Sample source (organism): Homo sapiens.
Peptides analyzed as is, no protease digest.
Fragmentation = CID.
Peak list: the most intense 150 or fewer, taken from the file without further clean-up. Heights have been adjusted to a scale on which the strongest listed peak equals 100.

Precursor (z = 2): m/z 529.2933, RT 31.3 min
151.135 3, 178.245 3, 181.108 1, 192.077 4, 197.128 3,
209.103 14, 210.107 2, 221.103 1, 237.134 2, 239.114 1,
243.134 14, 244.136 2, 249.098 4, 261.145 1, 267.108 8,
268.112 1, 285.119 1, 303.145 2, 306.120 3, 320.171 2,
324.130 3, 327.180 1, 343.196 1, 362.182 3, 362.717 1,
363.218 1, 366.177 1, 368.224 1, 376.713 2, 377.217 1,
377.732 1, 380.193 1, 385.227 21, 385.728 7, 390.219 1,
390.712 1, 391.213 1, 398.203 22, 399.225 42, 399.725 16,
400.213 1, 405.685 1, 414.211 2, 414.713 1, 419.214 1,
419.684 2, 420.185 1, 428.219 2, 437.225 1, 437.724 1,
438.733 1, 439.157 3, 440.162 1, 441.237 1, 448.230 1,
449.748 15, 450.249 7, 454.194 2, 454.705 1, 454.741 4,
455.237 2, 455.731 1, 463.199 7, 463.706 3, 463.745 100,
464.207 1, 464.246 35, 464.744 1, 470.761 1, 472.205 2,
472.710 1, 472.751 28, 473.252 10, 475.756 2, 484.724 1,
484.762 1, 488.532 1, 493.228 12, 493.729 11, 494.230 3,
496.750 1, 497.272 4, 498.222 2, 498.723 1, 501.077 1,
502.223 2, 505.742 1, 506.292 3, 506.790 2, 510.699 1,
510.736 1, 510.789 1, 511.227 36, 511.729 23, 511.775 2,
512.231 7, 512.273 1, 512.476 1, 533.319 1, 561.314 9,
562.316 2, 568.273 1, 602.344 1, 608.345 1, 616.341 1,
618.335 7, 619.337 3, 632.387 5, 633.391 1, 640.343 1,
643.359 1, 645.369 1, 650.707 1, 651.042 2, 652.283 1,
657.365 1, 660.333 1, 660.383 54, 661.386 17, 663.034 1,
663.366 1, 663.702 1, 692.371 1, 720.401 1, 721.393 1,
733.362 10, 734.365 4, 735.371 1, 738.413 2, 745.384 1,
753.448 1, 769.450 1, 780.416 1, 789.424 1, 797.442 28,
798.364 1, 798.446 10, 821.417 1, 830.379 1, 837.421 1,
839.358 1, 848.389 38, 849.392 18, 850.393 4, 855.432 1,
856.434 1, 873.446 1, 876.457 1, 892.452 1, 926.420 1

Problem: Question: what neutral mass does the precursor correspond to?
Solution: 1056.572 Da, obtained as 2 × (m/z − 1.00728).

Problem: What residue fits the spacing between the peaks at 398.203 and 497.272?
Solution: Gap of 99.069 observed, consistent with residue mass 99.068 for valine (V).

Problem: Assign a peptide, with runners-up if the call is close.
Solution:
1. YRQLVHEL [0.99]

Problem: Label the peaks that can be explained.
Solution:
mz,ion
261.145,y2
398.203,y3
497.272,y4
738.413,y6
320.171,b2
448.230,b3
561.314,b4
660.383,b5
797.442,b6
399.225,b6++
463.745,b7++
243.134,y2-H2O
380.193,y3-H2O
720.401,y6-H2O
721.393,y6-NH3
303.145,b2-NH3
643.359,b5-NH3
780.416,b6-NH3
390.219,b6-H2O++
390.712,b6-NH3++
454.741,b7-H2O++
455.237,b7-NH3++
533.319,a4
632.387,a5
769.450,a6
237.134,internal VH
239.114,internal HE-CO
249.098,internal HE-H2O
267.108,internal HE
366.177,internal VHE
244.136,y2-H2O M+1
268.112,internal HE M+1
391.213,b6-NH3++ M+1
399.725,b6++ M+1
464.246,b7++ M+1
464.744,b7++ M+2
562.316,b4 M+1
633.391,a5 M+1
661.386,b5 M+1
798.446,b6 M+1
Likely interfering peptide: AHDDGRWSL (2+), giving b2 209.103, b3 324.130, b4 439.157, y5 618.335, b6 652.283, y6 733.362, y7 848.389